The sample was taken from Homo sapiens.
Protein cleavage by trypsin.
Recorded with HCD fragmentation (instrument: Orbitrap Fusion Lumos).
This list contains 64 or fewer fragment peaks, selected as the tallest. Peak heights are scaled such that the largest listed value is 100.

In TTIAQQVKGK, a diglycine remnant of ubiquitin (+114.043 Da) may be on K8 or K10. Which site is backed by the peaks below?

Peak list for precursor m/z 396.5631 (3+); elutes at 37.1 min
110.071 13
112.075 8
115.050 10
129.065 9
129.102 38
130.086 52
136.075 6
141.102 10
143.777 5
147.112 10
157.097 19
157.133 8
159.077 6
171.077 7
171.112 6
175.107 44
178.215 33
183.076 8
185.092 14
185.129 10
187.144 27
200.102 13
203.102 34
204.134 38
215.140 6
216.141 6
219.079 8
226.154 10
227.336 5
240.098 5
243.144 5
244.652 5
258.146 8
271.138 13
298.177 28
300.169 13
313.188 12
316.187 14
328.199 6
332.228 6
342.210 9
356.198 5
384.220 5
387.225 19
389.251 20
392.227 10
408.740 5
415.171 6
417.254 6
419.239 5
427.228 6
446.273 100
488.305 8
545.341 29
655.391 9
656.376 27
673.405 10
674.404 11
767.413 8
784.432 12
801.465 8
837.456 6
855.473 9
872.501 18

Looking at y1 at 147.112 and y2 at 204.134, the match is with K8, not with K10. Assigned site K8: TTIAQQVK[GG]GK.

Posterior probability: 99%
Peak assignments: y1 +K (147.112), y2 +G (204.134), y3 +K[GG] (446.273), y4 +V (545.341), y5 +Q (673.405), y6 +Q (801.465), y7 +A (872.501), b2 +TT (203.102), b3 +I (316.187), b4 +A (387.225), y1-H2O (129.102), y1-NH3 (130.086), y5-NH3 (656.376), y6-NH3 (784.432), y7-NH3 (855.473), b2-H2O (185.092), b3-H2O (298.177), a2 (175.107), internal-IA-CO (157.133), internal-IA (185.129), internal-TI-CO (187.144), internal-AQ (200.102), internal-TI (215.140), internal-K[GG]G (300.169), internal-IAQ (313.188), internal-AQQV (427.228)